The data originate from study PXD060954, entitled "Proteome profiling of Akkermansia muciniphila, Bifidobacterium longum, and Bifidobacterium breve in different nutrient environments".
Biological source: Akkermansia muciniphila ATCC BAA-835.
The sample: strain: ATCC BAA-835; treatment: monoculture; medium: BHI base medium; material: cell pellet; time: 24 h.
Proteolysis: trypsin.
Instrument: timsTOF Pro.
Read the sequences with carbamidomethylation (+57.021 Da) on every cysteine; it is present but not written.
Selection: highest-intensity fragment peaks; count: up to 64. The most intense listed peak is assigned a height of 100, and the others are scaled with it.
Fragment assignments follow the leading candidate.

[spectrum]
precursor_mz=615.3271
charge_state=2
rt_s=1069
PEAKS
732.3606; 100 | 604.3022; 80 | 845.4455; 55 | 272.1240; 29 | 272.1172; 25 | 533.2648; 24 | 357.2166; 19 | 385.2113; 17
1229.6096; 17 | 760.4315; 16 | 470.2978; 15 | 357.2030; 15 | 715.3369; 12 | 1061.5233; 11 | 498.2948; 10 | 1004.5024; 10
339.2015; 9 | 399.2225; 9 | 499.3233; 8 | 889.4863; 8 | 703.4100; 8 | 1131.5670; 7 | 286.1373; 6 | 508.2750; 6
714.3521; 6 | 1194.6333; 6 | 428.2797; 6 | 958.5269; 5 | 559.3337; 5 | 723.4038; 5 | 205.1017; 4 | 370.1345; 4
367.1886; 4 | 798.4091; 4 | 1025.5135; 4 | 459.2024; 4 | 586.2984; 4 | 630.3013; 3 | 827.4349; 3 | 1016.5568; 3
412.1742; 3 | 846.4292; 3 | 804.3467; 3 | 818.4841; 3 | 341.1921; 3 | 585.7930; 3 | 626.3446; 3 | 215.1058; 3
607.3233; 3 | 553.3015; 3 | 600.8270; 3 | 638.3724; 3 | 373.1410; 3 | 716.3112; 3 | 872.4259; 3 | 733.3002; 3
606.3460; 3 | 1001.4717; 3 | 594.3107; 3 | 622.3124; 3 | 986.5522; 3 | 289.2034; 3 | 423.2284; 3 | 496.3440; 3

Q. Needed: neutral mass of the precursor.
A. Neutral mass: 1228.640 Da; formula: (m/z − 1.00728) × 2.

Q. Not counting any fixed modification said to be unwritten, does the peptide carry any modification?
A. No, there is none to report.

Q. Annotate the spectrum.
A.
  533.2648 y(5)
  604.3022 y(6) +A
  732.3606 y(7) +Q
  845.4455 y(8) +L
  423.2284 y(8)++
  958.5269 y(9) +L
  508.2750 y(10)++ +G
  215.1058 b(2) +VD
  272.1240 b(3) +G
  385.2113 b(4) +L
  498.2948 b(5) +L
  626.3446 b(6) +Q
  586.2984 y(6)-H2O
  714.3521 y(7)-H2O
  715.3369 y(7)-NH3
  827.4349 y(8)-H2O
  470.2978 a(5)
  286.1373 DGL internal
  399.2225 DGLL internal

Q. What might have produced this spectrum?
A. VDGLLQAEAASR (99%)

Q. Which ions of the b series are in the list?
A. b2, b3, b4, b5 and b6.

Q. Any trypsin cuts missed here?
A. None.